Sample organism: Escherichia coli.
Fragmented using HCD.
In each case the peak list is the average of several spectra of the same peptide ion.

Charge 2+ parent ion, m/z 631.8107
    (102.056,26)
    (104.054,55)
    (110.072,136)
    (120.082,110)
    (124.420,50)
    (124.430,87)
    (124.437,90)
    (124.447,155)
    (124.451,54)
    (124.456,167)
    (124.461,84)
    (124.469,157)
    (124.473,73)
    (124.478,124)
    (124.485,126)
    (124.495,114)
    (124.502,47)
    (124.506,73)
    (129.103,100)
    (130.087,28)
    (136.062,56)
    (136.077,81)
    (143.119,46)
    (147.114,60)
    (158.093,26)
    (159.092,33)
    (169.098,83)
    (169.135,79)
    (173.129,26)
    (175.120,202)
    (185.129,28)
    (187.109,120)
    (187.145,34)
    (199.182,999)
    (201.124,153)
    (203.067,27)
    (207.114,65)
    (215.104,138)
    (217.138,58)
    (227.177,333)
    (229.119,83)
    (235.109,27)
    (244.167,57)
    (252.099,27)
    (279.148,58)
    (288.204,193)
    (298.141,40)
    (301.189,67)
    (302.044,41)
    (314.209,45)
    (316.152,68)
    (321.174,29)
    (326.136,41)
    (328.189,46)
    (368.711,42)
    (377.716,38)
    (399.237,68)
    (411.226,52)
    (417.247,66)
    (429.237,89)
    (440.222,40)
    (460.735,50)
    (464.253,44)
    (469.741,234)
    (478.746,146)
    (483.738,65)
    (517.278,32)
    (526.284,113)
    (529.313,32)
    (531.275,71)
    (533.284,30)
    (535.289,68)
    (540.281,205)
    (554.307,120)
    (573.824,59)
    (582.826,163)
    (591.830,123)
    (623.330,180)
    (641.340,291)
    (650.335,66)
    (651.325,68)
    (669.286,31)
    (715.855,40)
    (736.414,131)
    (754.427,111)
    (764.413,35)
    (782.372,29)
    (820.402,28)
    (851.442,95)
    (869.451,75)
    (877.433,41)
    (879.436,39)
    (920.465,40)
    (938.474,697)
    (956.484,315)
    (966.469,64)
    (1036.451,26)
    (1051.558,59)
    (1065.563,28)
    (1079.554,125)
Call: LLS[Phospho]DISHELR [0.65]; LLSDIS[Phospho]HELR [0.35]
Localization is not certain.
Protein match: Sensor histidine kinase CpxA (cpxA, P0AE82)
Taxon: Escherichia coli
Fragment matches under the best match:
102.056  Imm-E
110.072  Imm-H
158.093  y1-NH3
173.129  internal IS-CO
175.120  y1
199.182  a2
201.124  internal IS
227.177  b2
229.119  internal DI
288.204  y2
298.141  internal DIS-H2O
316.152  internal DIS
321.174  y5 2+
368.711  y6-H2O 2+
377.716  y6 2+
399.237  y3-H2O
411.226  b4-H3PO4
417.247  y3
469.741  y8-H3PO4 2+
526.284  y9-H3PO4 2+
554.307  y4
582.826  precursor-H3PO4 2+
623.330  y5-H2O
641.340  y5
736.414  y6-H2O
754.427  y6
851.442  y7-H2O
869.451  y7
938.474  y8-H3PO4
1036.451  y8
1051.558  y9-H3PO4